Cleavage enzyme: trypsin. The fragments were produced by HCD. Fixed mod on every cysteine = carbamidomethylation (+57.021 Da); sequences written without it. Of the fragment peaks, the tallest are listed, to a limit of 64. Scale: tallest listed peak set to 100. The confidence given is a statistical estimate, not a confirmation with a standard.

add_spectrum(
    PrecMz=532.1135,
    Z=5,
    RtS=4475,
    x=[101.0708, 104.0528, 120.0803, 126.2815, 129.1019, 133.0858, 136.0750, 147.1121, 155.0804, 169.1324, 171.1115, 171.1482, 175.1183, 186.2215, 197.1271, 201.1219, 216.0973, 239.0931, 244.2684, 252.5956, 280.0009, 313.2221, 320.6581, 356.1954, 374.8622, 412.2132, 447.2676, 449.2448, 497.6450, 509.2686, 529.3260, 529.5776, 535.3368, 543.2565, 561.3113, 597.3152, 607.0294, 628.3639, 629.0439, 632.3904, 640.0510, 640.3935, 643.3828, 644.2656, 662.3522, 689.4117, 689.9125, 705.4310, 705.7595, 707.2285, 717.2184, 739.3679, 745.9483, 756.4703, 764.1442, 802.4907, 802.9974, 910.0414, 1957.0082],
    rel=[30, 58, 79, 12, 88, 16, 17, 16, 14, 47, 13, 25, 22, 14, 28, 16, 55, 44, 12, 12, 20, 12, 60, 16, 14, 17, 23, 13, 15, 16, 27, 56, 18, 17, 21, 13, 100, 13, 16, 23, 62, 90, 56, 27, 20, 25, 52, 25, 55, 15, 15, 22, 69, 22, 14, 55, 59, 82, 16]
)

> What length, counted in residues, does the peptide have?
The peptide has 23 residues.

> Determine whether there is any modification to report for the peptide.
No.

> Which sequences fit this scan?
- MKGPEPVVSQIIDKLKHINQLLR [99%]

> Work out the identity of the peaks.
101.0708 Imm-Q | 104.0528 Imm-M | 175.1183 y1 | 320.6581 b6++ | 412.2132 internal KGPE | 447.2676 y7++ | 497.6450 y12+++ | 535.3368 y13+++ | 543.2565 b5 | 607.0294 y15+++ | 640.0510 y16+++ | 643.3828 y5 | 689.4117 y11++ | 705.4310 y18+++ | 705.7595 y18+++ iso1 | 739.3679 b7 | 745.9483 y12++ | 756.4703 y6 | 802.4907 y13++ | 802.9974 y13++ iso1 | 910.0414 y15++

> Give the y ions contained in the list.
y1, y5, y6, y7, y11, y12, y13, y15, y16 and y18.